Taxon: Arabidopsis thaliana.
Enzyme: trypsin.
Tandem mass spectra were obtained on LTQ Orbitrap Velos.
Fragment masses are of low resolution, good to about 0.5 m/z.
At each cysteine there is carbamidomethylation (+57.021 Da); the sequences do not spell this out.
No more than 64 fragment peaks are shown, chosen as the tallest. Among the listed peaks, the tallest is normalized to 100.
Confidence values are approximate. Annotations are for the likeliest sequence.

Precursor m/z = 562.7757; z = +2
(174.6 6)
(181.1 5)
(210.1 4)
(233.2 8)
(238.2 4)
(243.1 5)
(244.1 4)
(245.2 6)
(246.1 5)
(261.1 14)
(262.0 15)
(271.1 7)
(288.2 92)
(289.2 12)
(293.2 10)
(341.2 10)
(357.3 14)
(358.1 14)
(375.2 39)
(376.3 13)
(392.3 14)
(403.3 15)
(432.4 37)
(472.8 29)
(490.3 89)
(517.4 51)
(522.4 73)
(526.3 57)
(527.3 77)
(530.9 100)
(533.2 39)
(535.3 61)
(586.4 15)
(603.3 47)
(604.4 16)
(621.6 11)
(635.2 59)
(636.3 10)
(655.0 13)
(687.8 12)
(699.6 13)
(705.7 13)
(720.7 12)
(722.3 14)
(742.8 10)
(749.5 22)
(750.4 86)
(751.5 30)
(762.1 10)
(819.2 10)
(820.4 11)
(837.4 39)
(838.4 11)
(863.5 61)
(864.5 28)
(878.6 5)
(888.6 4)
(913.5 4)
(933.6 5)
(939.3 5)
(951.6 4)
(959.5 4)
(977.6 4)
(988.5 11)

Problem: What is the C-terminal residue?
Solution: Arginine, symbol R.

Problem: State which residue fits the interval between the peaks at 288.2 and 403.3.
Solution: A difference of 115.1 is observed; it matches aspartate (D), residue mass 115.0.

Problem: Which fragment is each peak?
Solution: 288.2 y2, 403.3 y3, 490.3 y4, 603.3 y5, 750.4 y6, 863.5 y7, 432.4 y7++, 977.6 y8, 262.0 b2, 375.2 b3, 522.4 b4, 635.2 b5, 722.3 b6, 837.4 b7, 271.1 y2-NH3, 959.5 y8-H2O, 245.2 b2-NH3, 357.3 b3-H2O, 358.1 b3-NH3, 820.4 b7-NH3, 376.3 b3 M+1, 604.4 y5 M+1, 636.3 b5 M+1, 751.5 y6 M+1, 838.4 b7 M+1, 864.5 y7 M+1

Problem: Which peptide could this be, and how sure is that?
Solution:
  M[+15.9949]NLM[+15.9949]ISDLR | 99%

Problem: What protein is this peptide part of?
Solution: Protein FLX-like 3 (FLXL3, Q9C717), residues 90 to 98; it is shared, with other genes numbering 1.

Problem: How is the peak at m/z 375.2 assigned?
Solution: m/z 375.2 is due to b3, that is, the first 3 residues (MNL), charge 1+.